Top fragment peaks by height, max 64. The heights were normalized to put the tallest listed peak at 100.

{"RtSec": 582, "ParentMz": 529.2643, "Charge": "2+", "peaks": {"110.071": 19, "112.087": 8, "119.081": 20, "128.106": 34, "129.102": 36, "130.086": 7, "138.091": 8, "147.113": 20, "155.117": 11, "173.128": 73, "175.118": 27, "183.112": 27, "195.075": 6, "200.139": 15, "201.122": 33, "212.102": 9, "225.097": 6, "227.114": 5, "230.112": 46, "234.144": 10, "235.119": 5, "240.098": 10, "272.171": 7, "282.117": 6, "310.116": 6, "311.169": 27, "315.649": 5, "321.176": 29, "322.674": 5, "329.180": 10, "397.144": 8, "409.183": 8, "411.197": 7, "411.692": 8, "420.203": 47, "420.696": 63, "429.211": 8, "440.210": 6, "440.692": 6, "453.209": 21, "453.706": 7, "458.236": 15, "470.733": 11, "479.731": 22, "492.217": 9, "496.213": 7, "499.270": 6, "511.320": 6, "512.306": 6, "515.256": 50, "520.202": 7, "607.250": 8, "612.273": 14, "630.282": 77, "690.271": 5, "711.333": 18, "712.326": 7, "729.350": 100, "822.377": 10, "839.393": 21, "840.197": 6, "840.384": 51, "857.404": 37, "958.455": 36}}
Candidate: VTQVDGHSSK [confident]
PTMs: none
Monoisotopic mass: 1056.5200 Da
Mass error: -5.6 ppm
Intensity explained: 77%
Bond coverage: 9 of 9
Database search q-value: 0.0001
From protein: Eukaryotic translation elongation factor 1 epsilon-1 (EEF1E1, O43324)
Residues: 79-88
Measured neutral mass: 1056.514 Da
Stretches of unproven order: none
Interpreted peaks: y1+ 147.113; y2+ 234.144; y3+ 321.176; y4+ 458.236; y5+ 515.256; y6+ 630.282; y6++ 315.649; y7+ 729.350; y8+ 857.404; y8++ 429.211; y9+ 958.455; y9++ 479.731; b2+ 201.122; b3+ 329.180; y1-H2O+ 129.102; y1-NH3+ 130.086; y6-H2O+ 612.273; y7-H2O+ 711.333; y7-NH3+ 712.326; y8-H2O+ 839.393; y8-NH3+ 840.384; y8-H2O++ 420.203; y8-NH3++ 420.696; y9-H2O++ 470.733; b2-H2O+ 183.112; b3-H2O+ 311.169; a2+ 173.128; internal TQ-H2O 212.102; internal HS 225.097; internal TQ 230.112; internal GHS 282.117; internal DGH 310.116; internal DGHS 397.144; internal VDGH 409.183; imm(H) 110.071

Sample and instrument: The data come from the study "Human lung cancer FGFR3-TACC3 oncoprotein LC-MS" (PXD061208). The sample was taken from Homo sapiens. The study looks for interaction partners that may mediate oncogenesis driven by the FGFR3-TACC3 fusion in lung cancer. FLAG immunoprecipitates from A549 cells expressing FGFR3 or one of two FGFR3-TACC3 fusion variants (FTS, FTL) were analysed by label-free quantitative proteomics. Sample details: strain: A549; material: cell lysate immunoprecipitate; genotype: FGFR3 overexpression; extract: anti-FLAG immunoprecipitation. Protease for the digest: trypsin. Fragmentation was carried out by HCD, with Orbitrap Exploris 480 as the instrument.